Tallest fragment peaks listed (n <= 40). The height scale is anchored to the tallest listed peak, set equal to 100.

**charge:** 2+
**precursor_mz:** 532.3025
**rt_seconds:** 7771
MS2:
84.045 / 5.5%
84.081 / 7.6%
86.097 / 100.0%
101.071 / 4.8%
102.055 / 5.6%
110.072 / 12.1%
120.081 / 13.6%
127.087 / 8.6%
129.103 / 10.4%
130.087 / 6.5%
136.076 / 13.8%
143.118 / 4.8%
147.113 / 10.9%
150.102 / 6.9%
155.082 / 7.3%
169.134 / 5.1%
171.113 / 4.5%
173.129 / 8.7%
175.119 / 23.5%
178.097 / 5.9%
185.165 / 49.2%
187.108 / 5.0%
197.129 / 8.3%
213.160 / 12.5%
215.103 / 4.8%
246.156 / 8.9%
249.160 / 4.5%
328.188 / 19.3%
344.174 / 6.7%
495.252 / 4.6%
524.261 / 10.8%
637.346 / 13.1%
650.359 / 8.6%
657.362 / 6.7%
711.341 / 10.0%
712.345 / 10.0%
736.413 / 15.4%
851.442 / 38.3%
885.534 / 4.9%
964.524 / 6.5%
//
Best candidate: VLDVIYWR
Certainty: firm, 99%
Modified residues: none
Calculated mass: 1062.5862 Da
Error: +4.0 ppm
Share of listed intensity explained: 62%
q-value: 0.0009
Protein's organism: Caenorhabditis elegans
Measured neutral mass: 1062.590 Da
Stretches of unproven order: Y6-W7
Annotation:
* 86.10 = Imm-L/I
* 185.17 = a2+
* 851.44 = y6+
* 175.12 = y1+
* 328.19 = b3+
* 736.41 = y5+
* 136.08 = Imm-Y
* 637.35 = y4+
* 213.16 = b2+
* 524.26 = y3+
* 344.17 = y2-NH3+
* 964.52 = y7+
* 187.11 = int(DV-CO)
* 215.10 = int(DV)

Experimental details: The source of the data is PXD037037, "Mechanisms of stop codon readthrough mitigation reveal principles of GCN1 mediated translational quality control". The study's record names Caenorhabditis elegans and Homo sapiens. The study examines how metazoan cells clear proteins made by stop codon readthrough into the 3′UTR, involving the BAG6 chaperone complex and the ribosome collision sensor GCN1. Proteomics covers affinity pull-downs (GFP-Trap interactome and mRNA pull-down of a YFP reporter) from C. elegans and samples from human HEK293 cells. Cleavage enzyme: trypsin. The peptide ions were fragmented by HCD; the mass spectrometer was Q Exactive HF.